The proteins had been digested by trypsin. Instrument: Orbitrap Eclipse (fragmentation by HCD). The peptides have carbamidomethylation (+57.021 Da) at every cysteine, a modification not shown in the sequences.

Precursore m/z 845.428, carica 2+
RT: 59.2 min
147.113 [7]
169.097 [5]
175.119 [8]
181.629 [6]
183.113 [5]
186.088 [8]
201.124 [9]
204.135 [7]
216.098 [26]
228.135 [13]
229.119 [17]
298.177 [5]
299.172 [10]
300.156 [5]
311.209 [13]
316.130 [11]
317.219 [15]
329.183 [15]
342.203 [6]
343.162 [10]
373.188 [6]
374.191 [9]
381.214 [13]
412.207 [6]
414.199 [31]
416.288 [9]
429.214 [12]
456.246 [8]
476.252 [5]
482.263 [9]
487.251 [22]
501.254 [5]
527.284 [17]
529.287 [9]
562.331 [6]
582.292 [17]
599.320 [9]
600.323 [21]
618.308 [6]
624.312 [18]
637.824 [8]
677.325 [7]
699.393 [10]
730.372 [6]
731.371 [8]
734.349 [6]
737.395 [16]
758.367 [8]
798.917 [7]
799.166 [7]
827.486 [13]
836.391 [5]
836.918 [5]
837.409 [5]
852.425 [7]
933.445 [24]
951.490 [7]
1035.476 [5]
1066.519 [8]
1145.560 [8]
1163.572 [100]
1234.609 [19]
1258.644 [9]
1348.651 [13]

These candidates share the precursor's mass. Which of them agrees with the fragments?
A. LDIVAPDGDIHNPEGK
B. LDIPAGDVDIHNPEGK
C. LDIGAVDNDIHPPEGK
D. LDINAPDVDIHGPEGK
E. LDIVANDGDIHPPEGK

D, sequence LDINAPDVDIHGPEGK. b and y ions matched: 6 for A, 6 for B, 9 for C, 18 for D and 9 for E.

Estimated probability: 99%
Assignments: [(147.113, "y1"), (169.097, "int(AP)"), (186.088, "int(NA)"), (201.124, "a2"), (204.135, "y2"), (228.135, "int(IN)"), (229.119, "b2"), (299.172, "int(INA)"), (342.203, "b3"), (343.162, "int(DIN)"), (414.199, "int(DINA)"), (456.246, "b4"), (476.252, "y9 2+"), (487.251, "y5"), (527.284, "b5"), (582.292, "y11 2+"), (624.312, "y6"), (677.325, "int(PDVDIH)"), (731.371, "y14 2+"), (737.395, "y7"), (836.918, "precursor-NH3 2+"), (852.425, "y8"), (951.490, "y9"), (1066.519, "y10"), (1145.560, "y11-H2O"), (1163.572, "y11"), (1234.609, "y12"), (1348.651, "y13")]